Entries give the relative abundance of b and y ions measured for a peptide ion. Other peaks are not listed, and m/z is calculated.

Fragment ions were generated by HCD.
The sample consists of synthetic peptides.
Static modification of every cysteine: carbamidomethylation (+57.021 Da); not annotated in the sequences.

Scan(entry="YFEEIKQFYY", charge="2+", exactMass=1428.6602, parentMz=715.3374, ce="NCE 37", mzs=[182.081, 311.139, 345.145, 440.182, 492.213, 569.224, 620.271, 682.308, 748.366, 810.403, 861.451, 938.462, 990.493, 1085.530, 1119.536], intensities=[67, 100, 44, 42, 2, 50, 3, 10, 21, 4, 4, 23, 2, 10, 3], ion=["y(1)", "b(2)", "y(2)", "b(3)", "y(3)", "b(4)", "y(4)", "b(5)", "y(5)", "b(6)", "y(6)", "b(7)", "y(7)", "b(8)", "y(8)"])

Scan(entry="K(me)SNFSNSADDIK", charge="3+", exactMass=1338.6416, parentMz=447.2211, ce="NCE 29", mzs=[147.113, 230.150, 260.197, 281.148, 289.650, 324.664, 344.193, 375.224, 381.685, 390.188, 490.251, 491.261, 561.288, 578.293, 648.320, 692.336, 762.363, 779.368, 849.395], intensities=[38, 4, 81, 5, 8, 5, 84, 17, 5, 7, 66, 100, 57, 30, 48, 38, 40, 7, 5], ion=["y(1)", "b(2)", "y(2)", "y(5)++", "b(5)++", "y(6)++", "b(3)", "y(3)", "y(7)++", "b(7)++", "y(4)", "b(4)", "y(5)", "b(5)", "y(6)", "b(6)", "y(7)", "b(7)", "y(8)"])

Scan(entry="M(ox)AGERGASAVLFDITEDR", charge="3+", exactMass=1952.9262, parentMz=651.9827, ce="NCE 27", mzs=[175.119, 219.080, 290.146, 345.155, 388.671, 419.188, 424.190, 448.211, 473.724, 504.753, 520.236, 530.266, 603.800, 633.320, 661.314, 689.304, 748.347, 768.380, 776.336, 847.373, 868.434, 895.416, 903.953, 946.441, 1008.500, 1059.525, 1107.568, 1178.605, 1206.594, 1321.620], intensities=[10, 4, 8, 1, 10, 12, 43, 8, 41, 5, 52, 20, 3, 45, 12, 3, 89, 2, 3, 54, 7, 100, 2, 88, 40, 32, 3, 1, 1, 6], ion=["y(1)", "b(2)", "y(2)", "b(7)++", "b(8)++", "y(3)", "b(9)++", "y(7)++", "b(10)++", "y(8)++", "y(4)", "b(11)++", "b(12)++", "y(5)", "b(13)++", "b(7)", "y(6)", "b(15)++", "b(8)", "b(9)", "y(16)++", "y(7)", "y(17)++", "b(10)", "y(8)", "b(11)", "y(9)", "y(10)", "b(12)", "b(13)"])

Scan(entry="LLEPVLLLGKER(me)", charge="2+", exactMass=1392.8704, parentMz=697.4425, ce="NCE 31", mzs=[189.135, 227.175, 356.218, 421.777, 503.294, 519.837, 552.339, 584.358, 616.378, 640.900, 729.462, 778.507, 842.546, 941.614, 1038.667, 1167.710], intensities=[11, 41, 9, 10, 22, 100, 3, 16, 24, 9, 23, 3, 27, 6, 86, 18], ion=["y(1)", "b(2)", "b(3)", "y(7)++", "y(4)", "y(9)++", "b(5)", "y(10)++", "y(5)", "y(11)++", "y(6)", "b(7)", "y(7)", "y(8)", "y(9)", "y(10)"])

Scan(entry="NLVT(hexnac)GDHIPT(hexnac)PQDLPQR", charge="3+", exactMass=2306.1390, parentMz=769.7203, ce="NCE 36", mzs=[175.119, 228.134, 327.203, 400.230, 513.314, 628.341, 853.453, 1254.632], intensities=[11, 45, 31, 41, 100, 4, 35, 28], ion=["y(1)", "b(2)", "b(3)", "y(3)", "y(4)", "y(5)", "y(7)", "y(9)"])

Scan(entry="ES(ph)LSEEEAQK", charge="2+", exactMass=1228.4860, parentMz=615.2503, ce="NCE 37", mzs=[147.113, 275.171, 297.048, 346.208, 475.251, 604.294, 733.336, 820.368, 933.452], intensities=[31, 27, 5, 49, 34, 47, 39, 100, 6], ion=["y(1)", "y(2)", "b(2)", "y(3)", "y(4)", "y(5)", "y(6)", "y(7)", "y(8)"])

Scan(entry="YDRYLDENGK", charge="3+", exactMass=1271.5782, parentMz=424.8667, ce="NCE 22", mzs=[147.113, 204.134, 218.103, 279.098, 281.627, 299.635, 318.177, 338.169, 356.177, 413.690, 435.199, 447.220, 497.751, 555.265, 562.247, 598.262, 675.331, 711.346, 826.373], intensities=[2, 3, 1, 3, 3, 2, 7, 2, 6, 9, 4, 14, 19, 100, 47, 10, 3, 4, 2], ion=["y(1)", "y(2)", "b(3)++", "b(2)", "y(5)++", "b(4)++", "y(3)", "y(6)++", "b(5)++", "b(6)++", "b(3)", "y(4)", "y(8)++", "y(9)++", "y(5)", "b(4)", "y(6)", "b(5)", "b(6)"])

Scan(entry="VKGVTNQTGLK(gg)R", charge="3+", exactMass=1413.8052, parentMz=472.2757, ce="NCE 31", mzs=[175.119, 228.171, 265.674, 285.192, 294.185, 300.179, 344.709, 364.208, 384.261, 417.257, 465.759, 485.308, 516.283, 530.341, 565.817, 587.362, 594.328, 599.351, 658.376, 688.410, 727.410, 816.469, 930.512, 1031.559], intensities=[12, 12, 4, 3, 4, 6, 5, 4, 2, 20, 2, 6, 7, 18, 3, 100, 6, 10, 13, 66, 8, 7, 4, 2], ion=["y(1)", "b(2)", "y(3)++", "b(3)", "y(4)++", "b(6)++", "y(5)++", "b(7)++", "b(4)", "y(2)", "y(7)++", "b(5)", "y(8)++", "y(3)", "y(9)++", "y(4)", "y(10)++", "b(6)", "y(11)++", "y(5)", "b(7)", "y(6)", "y(7)", "y(8)"])

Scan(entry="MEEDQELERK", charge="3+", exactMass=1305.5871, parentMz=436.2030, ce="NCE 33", mzs=[147.113, 152.111, 261.090, 273.174, 303.214, 337.695, 390.133, 401.725, 432.257, 459.238, 505.160, 523.759, 545.341, 588.281, 633.218, 674.383, 802.442, 917.469, 1046.511], intensities=[11, 5, 32, 14, 53, 2, 7, 26, 75, 35, 8, 39, 100, 43, 3, 67, 24, 30, 2], ion=["y(1)", "y(2)++", "b(2)", "y(4)++", "y(2)", "y(5)++", "b(3)", "y(6)++", "y(3)", "y(7)++", "b(4)", "y(8)++", "y(4)", "y(9)++", "b(5)", "y(5)", "y(6)", "y(7)", "y(8)"])

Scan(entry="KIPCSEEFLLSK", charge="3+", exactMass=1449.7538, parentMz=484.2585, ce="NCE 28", mzs=[147.113, 230.660, 234.145, 242.186, 250.138, 304.194, 339.239, 347.229, 358.176, 422.697, 460.313, 496.231, 499.270, 556.768, 586.302, 605.295, 607.381, 715.344, 736.424, 844.387, 865.467, 952.499, 991.455, 1104.539, 1112.529], intensities=[20, 5, 80, 43, 3, 11, 8, 73, 9, 3, 62, 3, 24, 5, 16, 89, 100, 22, 100, 31, 24, 23, 18, 7, 4], ion=["y(1)", "y(4)++", "y(2)", "b(2)", "b(4)++", "y(5)++", "b(3)", "y(3)", "b(6)++", "b(7)++", "y(4)", "b(8)++", "b(4)", "y(9)++", "b(5)", "y(10)++", "y(5)", "b(6)", "y(6)", "b(7)", "y(7)", "y(8)", "b(8)", "b(9)", "y(9)"])

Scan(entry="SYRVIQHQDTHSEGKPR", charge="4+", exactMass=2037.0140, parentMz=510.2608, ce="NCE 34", mzs=[175.119, 229.148, 251.103, 272.172, 337.185, 374.211, 400.267, 405.714, 407.204, 431.209, 442.741, 455.893, 456.238, 457.288, 484.904, 506.770, 513.752, 544.613, 564.283, 577.781, 586.331, 596.647, 614.807, 619.356, 646.311, 673.363, 683.337, 726.853, 747.415, 810.422, 884.474, 1026.496, 1154.555], intensities=[20, 8, 6, 35, 39, 6, 6, 14, 18, 12, 12, 10, 41, 86, 8, 22, 24, 6, 63, 35, 43, 6, 22, 47, 43, 100, 20, 8, 88, 12, 12, 8, 8], ion=["y(1)", "y(4)++", "b(2)", "y(2)", "y(6)++", "b(6)++", "y(3)", "y(7)++", "b(3)", "y(11)+++", "b(7)++", "b(11)+++", "y(8)++", "y(4)", "b(12)+++", "b(8)++", "y(9)++", "y(14)+++", "b(9)++", "y(10)++", "y(5)", "y(15)+++", "b(10)++", "b(5)", "y(11)++", "y(6)", "b(11)++", "b(12)++", "b(6)", "y(7)", "b(7)", "y(9)", "y(10)"])

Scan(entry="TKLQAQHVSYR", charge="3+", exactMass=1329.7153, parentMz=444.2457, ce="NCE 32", mzs=[175.119, 230.150, 331.174, 338.182, 343.234, 395.204, 404.227, 425.214, 430.722, 471.293, 494.752, 524.283, 551.294, 615.341, 661.342, 789.400, 807.447, 860.437, 988.496], intensities=[49, 30, 36, 11, 8, 4, 8, 100, 21, 6, 20, 78, 80, 12, 74, 24, 6, 73, 8], ion=["y(1)", "b(2)", "y(5)++", "y(2)", "b(3)", "y(6)++", "b(7)++", "y(3)", "y(7)++", "b(4)", "y(8)++", "y(4)", "y(9)++", "y(10)++", "y(5)", "y(6)", "b(7)", "y(7)", "y(8)"])